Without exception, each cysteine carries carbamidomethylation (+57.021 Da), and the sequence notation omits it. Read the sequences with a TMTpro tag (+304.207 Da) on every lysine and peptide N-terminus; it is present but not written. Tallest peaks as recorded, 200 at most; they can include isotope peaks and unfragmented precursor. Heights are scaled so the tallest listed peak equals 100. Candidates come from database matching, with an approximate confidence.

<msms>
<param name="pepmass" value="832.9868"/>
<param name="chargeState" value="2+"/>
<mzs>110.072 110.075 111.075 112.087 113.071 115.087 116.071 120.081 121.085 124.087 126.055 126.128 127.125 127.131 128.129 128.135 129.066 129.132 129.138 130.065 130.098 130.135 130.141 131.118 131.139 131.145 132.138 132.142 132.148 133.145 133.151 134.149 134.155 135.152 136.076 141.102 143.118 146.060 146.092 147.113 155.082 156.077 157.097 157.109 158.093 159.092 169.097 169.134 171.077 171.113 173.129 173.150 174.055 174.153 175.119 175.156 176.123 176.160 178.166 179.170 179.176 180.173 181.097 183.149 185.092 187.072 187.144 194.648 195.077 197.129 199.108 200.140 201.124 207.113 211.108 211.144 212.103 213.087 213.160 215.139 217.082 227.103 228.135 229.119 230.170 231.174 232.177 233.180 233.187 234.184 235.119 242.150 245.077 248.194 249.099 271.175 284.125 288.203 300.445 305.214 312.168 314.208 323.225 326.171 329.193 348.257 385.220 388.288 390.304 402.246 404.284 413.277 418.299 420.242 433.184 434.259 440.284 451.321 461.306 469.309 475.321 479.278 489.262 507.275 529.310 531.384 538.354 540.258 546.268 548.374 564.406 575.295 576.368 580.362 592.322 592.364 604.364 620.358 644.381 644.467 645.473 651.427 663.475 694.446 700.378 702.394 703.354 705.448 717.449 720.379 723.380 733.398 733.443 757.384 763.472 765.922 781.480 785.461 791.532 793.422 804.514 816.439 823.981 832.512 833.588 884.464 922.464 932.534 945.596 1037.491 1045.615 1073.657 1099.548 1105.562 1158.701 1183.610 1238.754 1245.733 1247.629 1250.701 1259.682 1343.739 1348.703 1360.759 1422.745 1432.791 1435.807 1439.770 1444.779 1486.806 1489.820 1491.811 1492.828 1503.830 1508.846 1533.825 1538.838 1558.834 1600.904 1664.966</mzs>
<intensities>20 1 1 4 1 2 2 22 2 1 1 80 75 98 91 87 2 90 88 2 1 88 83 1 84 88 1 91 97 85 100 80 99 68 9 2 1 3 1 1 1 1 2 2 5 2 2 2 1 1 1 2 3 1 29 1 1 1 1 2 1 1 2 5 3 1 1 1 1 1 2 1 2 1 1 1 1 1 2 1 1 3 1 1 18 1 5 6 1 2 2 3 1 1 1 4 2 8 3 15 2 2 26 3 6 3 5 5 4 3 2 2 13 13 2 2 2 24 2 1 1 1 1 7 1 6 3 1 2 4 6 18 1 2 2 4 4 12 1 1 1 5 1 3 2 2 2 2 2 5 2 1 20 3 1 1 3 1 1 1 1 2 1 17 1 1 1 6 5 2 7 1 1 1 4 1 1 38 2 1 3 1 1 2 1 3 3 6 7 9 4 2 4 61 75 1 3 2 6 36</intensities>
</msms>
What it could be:
#1 DSLLVIQW[+3.9949]NIR [90%]
Modifications: oxidation to kynurenine on W8; Elemental formula: C69[13C]7H126N18[15N]2O21; Precursor error: +0.5 ppm; Bond coverage: 9 of 10; Protein match: Myosin-7 (MYH7, P12883); Protein positions: 809-819; Species: Homo sapiens; Observed mass: 1663.959 Da; Stretches of unproven order: V5-I6
Fragment matches:
- R-NH3 immonium, 112.087
- tag reporter, 126.128
- tag reporter, 127.125
- tag reporter, 127.131
- tag reporter, 128.129
- tag reporter, 128.135
- tag reporter, 129.132
- tag reporter, 129.138
- tag reporter, 130.135
- tag reporter, 130.141
- tag reporter, 131.139
- tag reporter, 131.145
- tag reporter, 132.138
- tag reporter, 132.142
- tag reporter, 132.148
- tag reporter, 133.145
- tag reporter, 133.151
- tag reporter, 134.149
- tag reporter, 134.155
- tag reporter, 135.152
- y1-H2O, 157.109
- y1-NH3, 158.093
- W immonium, 159.092
- y1, 175.119
- y1 isotope, 176.123
- y2-NH3, 271.175
- y2, 288.203
- cleaved tag, 305.214
- SLL internal, 314.208
- y3-NH3, 385.220
- y3, 402.246
- SLLV internal, 413.277
- b1, 420.242
- QW[+3.9949]N internal, 433.184
- a2, 479.278
- b2-H2O, 489.262
- b2, 507.275
- IQW[+3.9949]N internal, 546.268
- y4-NH3, 575.295
- y4, 592.322
- a3, 592.364
- b3, 620.358
- y5-NH3, 703.354
- a4, 705.448
- y5, 720.379
- b4, 733.443
- y6-NH3, 816.439
- precursor-H2O++, 823.981
- y7, 932.534
- b6, 945.596
- y8, 1045.615
- b7, 1073.657
- y9, 1158.701
- y10, 1245.733
- precursor, 1664.966

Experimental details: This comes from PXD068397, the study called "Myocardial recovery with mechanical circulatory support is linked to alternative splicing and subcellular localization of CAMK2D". Source species: Homo sapiens. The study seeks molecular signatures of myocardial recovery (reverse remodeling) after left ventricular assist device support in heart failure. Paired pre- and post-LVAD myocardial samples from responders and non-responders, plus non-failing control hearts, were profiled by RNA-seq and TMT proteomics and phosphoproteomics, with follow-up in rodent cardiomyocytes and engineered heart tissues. Peptides were produced with trypsin as the protease. The spectra were recorded on Q Exactive HF-X. Multiply charged fragments may be listed at their singly charged m/z, since the data were charge-deconvoluted.